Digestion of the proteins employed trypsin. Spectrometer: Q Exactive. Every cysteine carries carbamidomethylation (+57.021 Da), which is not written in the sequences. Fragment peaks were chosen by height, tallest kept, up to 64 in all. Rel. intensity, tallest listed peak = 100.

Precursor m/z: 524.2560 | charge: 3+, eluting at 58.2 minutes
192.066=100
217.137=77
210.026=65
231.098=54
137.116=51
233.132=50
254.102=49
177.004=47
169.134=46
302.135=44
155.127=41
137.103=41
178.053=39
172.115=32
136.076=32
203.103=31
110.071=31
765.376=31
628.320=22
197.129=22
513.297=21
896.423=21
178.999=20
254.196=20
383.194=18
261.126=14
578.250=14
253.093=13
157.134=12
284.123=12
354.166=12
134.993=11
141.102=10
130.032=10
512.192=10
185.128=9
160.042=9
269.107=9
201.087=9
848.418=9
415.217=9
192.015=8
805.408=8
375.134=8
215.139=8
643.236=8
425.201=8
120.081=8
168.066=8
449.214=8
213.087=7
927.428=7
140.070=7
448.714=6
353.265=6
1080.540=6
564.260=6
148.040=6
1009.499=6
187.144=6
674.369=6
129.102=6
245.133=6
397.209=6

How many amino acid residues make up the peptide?
13 amino acid residues.

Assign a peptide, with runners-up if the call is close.
M(+15.99)LTEAIMHDCVVK(+8.01) [0.99]

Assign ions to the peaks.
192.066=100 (?)
217.137=77 (?)
210.026=65 (?)
231.098=54 (?)
137.116=51 (y1-H2O)
233.132=50 (a2)
254.102=49 (?)
177.004=47 (?)
169.134=46 (?)
302.135=44 (int. TEA)
155.127=41 (y1)
137.103=41 (?)
178.053=39 (?)
172.115=32 (?)
136.076=32 (?)
203.103=31 (?)
110.071=31 (imm(H))
765.376=31 (y6)
628.320=22 (y5)
197.129=22 (b2-CH4SO)
513.297=21 (y4)
896.423=21 (y7)
178.999=20 (?)
254.196=20 (y2)
383.194=18 (y6++)
261.126=14 (b2)
578.250=14 (?)
253.093=13 (?)
157.134=12 (?)
284.123=12 (int. TEA-H2O)
354.166=12 (?)
134.993=11 (?)
141.102=10 (?)
130.032=10 (?)
512.192=10 (int. HDCV)
185.128=9 (?)
160.042=9 (?)
269.107=9 (?)
201.087=9 (?)
848.418=9 (?)
415.217=9 (int. LTEA)
192.015=8 (?)
805.408=8 (?)
375.134=8 (int. DCV)
215.139=8 (?)
643.236=8 (?)
425.201=8 (?)
120.081=8 (?)
168.066=8 (?)
449.214=8 (?)
213.087=7 (?)
927.428=7 (?)
140.070=7 (?)
448.714=6 (y7++)
353.265=6 (y3)
1080.540=6 (y9)
564.260=6 (?)
148.040=6 (?)
1009.499=6 (y8)
187.144=6 (?)
674.369=6 (?)
129.102=6 (?)
245.133=6 (?)
397.209=6 (?)

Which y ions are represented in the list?
y1, y2, y3, y4, y5, y6, y7, y8 and y9.

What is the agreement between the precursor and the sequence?
Theory gives m/z 524.2554; the error is then +1.1 ppm.

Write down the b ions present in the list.
b2.